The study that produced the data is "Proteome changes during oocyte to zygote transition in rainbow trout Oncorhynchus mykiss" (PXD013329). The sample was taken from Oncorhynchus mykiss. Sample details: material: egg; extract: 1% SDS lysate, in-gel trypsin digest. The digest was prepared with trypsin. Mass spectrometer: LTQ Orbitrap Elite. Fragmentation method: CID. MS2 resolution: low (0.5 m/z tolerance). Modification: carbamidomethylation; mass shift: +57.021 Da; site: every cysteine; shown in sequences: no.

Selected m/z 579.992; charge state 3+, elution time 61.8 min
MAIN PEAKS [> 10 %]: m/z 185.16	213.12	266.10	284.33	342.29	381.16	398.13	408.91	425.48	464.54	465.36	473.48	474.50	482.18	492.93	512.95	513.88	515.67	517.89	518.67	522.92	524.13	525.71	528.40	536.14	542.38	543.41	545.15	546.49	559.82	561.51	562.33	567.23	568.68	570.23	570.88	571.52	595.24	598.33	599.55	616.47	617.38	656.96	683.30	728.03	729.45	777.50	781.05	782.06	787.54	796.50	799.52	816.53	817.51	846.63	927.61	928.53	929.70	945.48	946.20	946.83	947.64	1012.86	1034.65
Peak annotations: 846.63 y8 | 945.48 y9 | 473.48 y9++ | 656.96 y12++ | 728.03 y14++ | 777.50 y15++ | 185.16 b2 | 284.33 b3 | 482.18 b10++ | 1034.65 b11 | 517.89 b11++ | 796.50 b16++ | 266.10 b3-H2O | 787.54 b16-H2O++
Potential peptides:
#1 ALVAAVHMVAADLETVK	99%
Modified residues: none
Matched intensity: 23%
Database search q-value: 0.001
Peptide ends: one end was not made by the enzyme
Order taken from the database: A1-L2, V6-M8, D12-V16